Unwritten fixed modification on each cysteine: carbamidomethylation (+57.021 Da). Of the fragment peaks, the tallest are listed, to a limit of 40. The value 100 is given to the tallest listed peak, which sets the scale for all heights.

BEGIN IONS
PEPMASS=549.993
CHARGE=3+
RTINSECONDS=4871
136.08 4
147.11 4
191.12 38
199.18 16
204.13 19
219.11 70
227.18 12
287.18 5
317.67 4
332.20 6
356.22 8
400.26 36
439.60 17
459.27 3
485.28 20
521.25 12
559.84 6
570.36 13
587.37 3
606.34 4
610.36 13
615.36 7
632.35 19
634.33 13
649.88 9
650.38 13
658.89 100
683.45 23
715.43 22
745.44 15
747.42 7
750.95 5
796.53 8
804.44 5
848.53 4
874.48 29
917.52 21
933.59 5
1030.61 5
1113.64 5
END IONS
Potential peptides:
1) FALPTANHILGLPVGK (0.99)
Mods: none; Calculated mass: 1646.9508 Da; Intensity explained: 70%; Organism: Cricetulus griseus; Neutral mass: 1646.957 Da
Matched peaks:
147.11,y1
191.12,a2
204.13,y2
219.11,b2
332.20,b3
400.26,y4
439.60,y13+++
521.25,PTANH internal
559.84,y11++
570.36,y6
610.36,y12++
634.33,PTANHI internal
649.88,y13-H2O++
650.38,y13-NH3++
658.89,y13++
683.45,y7
715.43,y14++
750.95,y15++
796.53,y8
933.59,y9
1030.61,y10-NH3
Probable co-eluting peptide: LLELFPVNR (2+), giving b2 227.18, b3 356.22, y4 485.28, y5 632.35, y6 745.44, y7 874.48

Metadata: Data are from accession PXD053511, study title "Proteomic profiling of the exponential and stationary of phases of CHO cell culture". Source organism: Cricetulus griseus. The sample: strain: CHO-K1GS (non-antibody producing); material: cell pellet; medium: CD FortiCHO with 4 mM L-glutamine; treatment: cycloheximide before harvest; dose: 100 µg/ml for 5 min; time: 96 h (exponential phase). For digestion, trypsin was used. Instrument: Orbitrap Eclipse; fragmentation: HCD.